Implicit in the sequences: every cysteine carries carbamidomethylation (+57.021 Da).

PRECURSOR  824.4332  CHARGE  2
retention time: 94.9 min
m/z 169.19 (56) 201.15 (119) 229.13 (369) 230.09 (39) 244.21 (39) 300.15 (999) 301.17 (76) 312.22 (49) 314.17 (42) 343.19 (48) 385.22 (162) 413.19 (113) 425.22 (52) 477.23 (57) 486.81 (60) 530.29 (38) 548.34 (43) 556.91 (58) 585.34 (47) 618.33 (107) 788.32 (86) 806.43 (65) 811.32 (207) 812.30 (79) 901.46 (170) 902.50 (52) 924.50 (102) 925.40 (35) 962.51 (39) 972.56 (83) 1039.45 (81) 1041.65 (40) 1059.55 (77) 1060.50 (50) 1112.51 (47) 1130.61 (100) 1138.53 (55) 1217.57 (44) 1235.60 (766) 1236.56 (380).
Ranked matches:
  VEALPVDLPEHIASAS (prob. 99%)
Monoisotopic mass: 1646.8516 Da
Precursor mass error: +0.2 ppm
Share of listed intensity explained: 71%
Bonds covered: 8 of 15
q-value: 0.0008
Observed mass: 1646.852 Da
Cleavage: one end was not made by the enzyme
Order not shown by the fragments: V1-E2, P9-E10, H11-S16
Matched peaks: a2+ at 201.15; b2+ at 229.13; b3+ at 300.15; a4+ at 385.22; b4+ at 413.19; y6+ at 585.34; y12++ at 618.33; y8+ at 811.32; y8+ isotope at 812.30; y9+ at 924.50; y9+ isotope at 925.40; y10+ at 1039.45; y11+ at 1138.53; y12-H2O+ at 1217.57; y12+ at 1235.60; y12+ isotope at 1236.56

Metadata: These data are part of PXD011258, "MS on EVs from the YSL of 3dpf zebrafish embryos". The sample under study is from Danio rerio. The study characterises extracellular vesicles (exosomes) in zebrafish using CD63-pHluorin as a marker. EVs from cultured zebrafish fibroblasts were profiled first. Then EVs from dissociated 3 dpf embryos expressing CD63-pHluorin in the yolk syncytial layer were enriched by GFP-trap and compared with a background pull-down from non-expressing control embryos. Embryos dissociated with collagenase I; exosomes isolated from supernatant by ultracentrifugation; GFP-trap enrichment; nanoLC C18 100 min gradient on Orbitrap Fusion, HCD with ion trap MS2. Experimental condition: material: extracellular vesicles. Peptides were generated by digestion with trypsin. The measurements used LTQ Orbitrap as the mass spectrometer and HCD for fragmentation. The fragment scans are low resolution (about ±0.5 m/z).